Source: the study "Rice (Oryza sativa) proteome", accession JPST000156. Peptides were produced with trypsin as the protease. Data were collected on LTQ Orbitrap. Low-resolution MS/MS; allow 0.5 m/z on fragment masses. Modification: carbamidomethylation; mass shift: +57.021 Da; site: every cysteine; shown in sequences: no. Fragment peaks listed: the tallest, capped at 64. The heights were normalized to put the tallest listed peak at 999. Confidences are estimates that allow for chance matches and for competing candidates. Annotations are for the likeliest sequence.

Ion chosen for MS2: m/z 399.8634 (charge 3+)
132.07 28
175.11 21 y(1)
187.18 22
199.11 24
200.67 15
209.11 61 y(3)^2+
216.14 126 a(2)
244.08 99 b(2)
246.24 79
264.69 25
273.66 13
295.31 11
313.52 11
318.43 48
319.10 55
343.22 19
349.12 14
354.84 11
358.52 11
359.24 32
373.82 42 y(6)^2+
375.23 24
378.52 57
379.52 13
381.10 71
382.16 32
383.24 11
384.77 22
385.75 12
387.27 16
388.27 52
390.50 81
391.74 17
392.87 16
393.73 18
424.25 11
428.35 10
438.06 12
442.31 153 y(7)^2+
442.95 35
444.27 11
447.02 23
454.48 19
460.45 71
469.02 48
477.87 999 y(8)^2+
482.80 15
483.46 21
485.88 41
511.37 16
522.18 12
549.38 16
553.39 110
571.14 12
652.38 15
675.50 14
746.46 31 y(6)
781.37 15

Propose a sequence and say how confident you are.
GWAHAEENKR, 99%

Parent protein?
Nuclear transcription factor Y subunit C-6 (NFYC6, Q9XE33), residues 132 to 141 (shared; other genes: 3).

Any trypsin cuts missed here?
Uncut after K9; total 1.

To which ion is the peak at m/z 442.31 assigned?
m/z 442.31, ion y(7)^2+, the last 7 residues (HAEENKR), charge 2+.

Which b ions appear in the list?
b2.